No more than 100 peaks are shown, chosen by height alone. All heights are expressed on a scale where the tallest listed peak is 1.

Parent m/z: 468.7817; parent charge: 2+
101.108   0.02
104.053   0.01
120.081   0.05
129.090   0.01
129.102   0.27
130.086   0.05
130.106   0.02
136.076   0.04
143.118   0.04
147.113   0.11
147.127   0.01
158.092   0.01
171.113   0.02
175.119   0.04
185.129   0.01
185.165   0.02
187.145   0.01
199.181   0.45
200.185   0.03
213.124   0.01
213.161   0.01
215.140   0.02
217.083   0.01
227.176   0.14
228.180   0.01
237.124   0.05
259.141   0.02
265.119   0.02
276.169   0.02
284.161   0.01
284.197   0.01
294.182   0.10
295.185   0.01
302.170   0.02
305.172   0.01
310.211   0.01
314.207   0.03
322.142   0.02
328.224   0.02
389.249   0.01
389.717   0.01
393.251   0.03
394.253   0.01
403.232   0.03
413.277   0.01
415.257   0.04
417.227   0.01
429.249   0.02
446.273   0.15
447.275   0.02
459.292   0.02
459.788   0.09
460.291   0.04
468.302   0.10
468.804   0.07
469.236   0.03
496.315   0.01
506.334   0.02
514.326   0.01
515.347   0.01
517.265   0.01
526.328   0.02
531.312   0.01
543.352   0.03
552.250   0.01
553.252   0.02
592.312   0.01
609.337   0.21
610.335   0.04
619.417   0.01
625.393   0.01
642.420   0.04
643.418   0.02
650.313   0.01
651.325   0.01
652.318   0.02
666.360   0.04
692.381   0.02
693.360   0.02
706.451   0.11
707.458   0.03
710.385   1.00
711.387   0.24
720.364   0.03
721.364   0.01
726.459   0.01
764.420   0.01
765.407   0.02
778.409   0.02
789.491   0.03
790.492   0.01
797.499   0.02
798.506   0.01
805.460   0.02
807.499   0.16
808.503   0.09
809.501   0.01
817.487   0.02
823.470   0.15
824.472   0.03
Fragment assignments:
y1: 175.12
y2: 276.17
y3: 389.25
y4: 446.27
y5: 609.34
y5 2+: 305.17
y6: 710.39
y7: 823.47
b2: 227.18
b3: 328.22
y1-NH3: 158.09
y2-NH3: 259.14
y4-NH3: 429.25
y5-NH3: 592.31
y6-H2O: 692.38
y6-NH3: 693.36
y7-H2O: 805.46
y7-H2O 2+: 403.23
b3-H2O: 310.21
a2: 199.18
int. GL-CO: 143.12
int. GL: 171.11
int. IT-CO: 187.15
int. IT: 215.14
int. TY-CO: 237.12
int. TY: 265.12
int. TYG: 322.14
imm. Y: 136.08
a2 isotope: 200.19
b2 isotope: 228.18
y4 isotope: 447.28
y5 isotope: 610.34
y6 isotope: 711.39
y7 isotope: 824.47
Potential peptides:
1) IITYGLTR	very high, 99%
Error: +5.2 ppm | Bonds covered: 7 of 7 | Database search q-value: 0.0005 | Organism: Methanococcus maripaludis | Observed mass: 935.549 Da | Order not shown by the fragments: none
Looks chimeric with: KTSLLVFK [z=2] - y1 147.11, y2 294.18, y3 393.25, y4 506.33, b5 543.35, y5 619.42, b6 642.42, y6 706.45, b7 789.49, y7 807.50

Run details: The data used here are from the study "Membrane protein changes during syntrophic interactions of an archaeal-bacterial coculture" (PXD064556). The study covers Nitratidesulfovibrio vulgaris str. Hildenborough and Methanococcus maripaludis S2. Proteolysis was carried out with trypsin. Setup: Orbitrap Exploris 480, HCD.